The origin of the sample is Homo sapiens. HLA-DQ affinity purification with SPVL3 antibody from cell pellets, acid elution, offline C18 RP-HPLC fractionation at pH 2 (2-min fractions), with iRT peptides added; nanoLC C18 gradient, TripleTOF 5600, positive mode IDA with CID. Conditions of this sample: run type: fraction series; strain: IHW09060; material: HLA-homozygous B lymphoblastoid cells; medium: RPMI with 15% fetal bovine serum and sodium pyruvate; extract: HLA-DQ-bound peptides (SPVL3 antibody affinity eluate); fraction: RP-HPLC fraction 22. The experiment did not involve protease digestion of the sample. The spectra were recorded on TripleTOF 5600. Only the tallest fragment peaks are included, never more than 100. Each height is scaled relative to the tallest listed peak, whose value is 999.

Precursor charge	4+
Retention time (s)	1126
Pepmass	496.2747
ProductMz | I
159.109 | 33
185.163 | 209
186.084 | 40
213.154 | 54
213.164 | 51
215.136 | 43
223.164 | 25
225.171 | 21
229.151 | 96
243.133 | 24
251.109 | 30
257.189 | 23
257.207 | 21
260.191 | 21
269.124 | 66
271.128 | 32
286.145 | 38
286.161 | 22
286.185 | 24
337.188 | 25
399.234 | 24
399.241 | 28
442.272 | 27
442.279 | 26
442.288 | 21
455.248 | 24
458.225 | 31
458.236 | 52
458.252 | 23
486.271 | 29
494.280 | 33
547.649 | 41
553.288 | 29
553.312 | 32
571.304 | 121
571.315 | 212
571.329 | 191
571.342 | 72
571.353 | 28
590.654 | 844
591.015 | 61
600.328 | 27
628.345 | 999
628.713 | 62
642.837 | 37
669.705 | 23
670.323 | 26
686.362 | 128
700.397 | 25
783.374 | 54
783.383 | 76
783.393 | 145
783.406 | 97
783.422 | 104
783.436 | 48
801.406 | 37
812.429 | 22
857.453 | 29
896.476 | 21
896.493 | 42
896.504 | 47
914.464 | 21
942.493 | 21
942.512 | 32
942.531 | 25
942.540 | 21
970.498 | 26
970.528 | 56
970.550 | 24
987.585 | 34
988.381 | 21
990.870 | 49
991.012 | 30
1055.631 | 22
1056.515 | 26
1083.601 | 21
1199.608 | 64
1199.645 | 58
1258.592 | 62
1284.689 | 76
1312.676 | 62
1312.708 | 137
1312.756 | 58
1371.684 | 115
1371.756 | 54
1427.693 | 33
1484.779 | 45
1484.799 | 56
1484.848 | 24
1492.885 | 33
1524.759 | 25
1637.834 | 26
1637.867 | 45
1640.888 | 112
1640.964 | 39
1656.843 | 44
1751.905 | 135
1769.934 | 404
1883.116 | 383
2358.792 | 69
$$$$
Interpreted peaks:
229.151 y2
286.185 y3
442.279 y4
571.315 y5
286.161 y5++
686.362 y6
783.406 y7
896.476 y8
1284.689 y11
642.837 y11++
1371.684 y12
1484.779 y13
1640.888 y14
547.649 y14+++
1769.934 y15
590.654 y15+++
628.345 y16+++
213.164 b2
1199.645 b10
600.328 b10++
553.312 y5-H2O
812.429 y14-NH3++
1751.905 y15-H2O
185.163 a2
215.136 int(LE-CO)
243.133 int(LE)
399.234 int(LER)
486.271 int(ERIS)
Sequences that fit:
1. VLERISTMRLPDERGPL 99%
Mods: none
Elemental formula: C85H148N26O26S
Mass error: -4.1 ppm
Source protein: Insulin-like growth factor-binding protein 2 (IGFBP2, P18065)
Residues: 234-250
Species: Homo sapiens
Order not fixed by the main ion series: T7-R9, P16-L17